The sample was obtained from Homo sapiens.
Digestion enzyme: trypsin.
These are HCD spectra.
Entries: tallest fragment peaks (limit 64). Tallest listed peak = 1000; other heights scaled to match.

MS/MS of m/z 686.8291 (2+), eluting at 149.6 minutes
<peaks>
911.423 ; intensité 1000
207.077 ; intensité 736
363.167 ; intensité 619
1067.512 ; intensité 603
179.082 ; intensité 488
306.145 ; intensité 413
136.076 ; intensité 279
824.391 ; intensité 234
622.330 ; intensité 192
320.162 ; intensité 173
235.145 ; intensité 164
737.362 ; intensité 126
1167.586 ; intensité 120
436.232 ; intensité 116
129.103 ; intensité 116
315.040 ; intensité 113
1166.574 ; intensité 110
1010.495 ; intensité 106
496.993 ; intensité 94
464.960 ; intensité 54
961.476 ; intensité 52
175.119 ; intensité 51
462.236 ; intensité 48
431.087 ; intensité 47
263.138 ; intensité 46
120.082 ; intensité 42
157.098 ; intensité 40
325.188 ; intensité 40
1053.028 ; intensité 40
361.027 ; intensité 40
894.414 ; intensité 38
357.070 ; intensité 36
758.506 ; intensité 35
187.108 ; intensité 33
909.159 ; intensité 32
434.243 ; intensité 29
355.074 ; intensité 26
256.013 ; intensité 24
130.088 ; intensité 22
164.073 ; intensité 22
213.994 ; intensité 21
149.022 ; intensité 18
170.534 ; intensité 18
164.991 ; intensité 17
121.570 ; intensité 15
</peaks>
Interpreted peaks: 911.423 is y9; 207.077 is b1; 363.167 is b3; 1067.512 is y11; 179.082 is a1; 306.145 is b2; 136.076 is Imm-Y; 824.391 is y8; 622.330 is y6; 737.362 is y7; 1167.586 is y12 isotope; 436.232 is y4; 129.103 is internal VG-CO; 1166.574 is y12; 1010.495 is y10; 175.119 is y1; 462.236 is b4; 120.082 is Imm-F; 157.098 is internal VG; 187.108 is internal VS; 434.243 is a4
Proposed sequence: [+43.0058]-YVGVSSDSVGGFR
Confidence: 99%
Mods: carbamylation on the N-terminus
Elemental formula: C59H89N17O21
Explained intensity: 82%
Source protein: Clathrin interactor 1 (CLINT1, Q14677)
Precursor neutral mass: 1371.644 Da
Residues the ladder does not order: S8-V9, G10-F12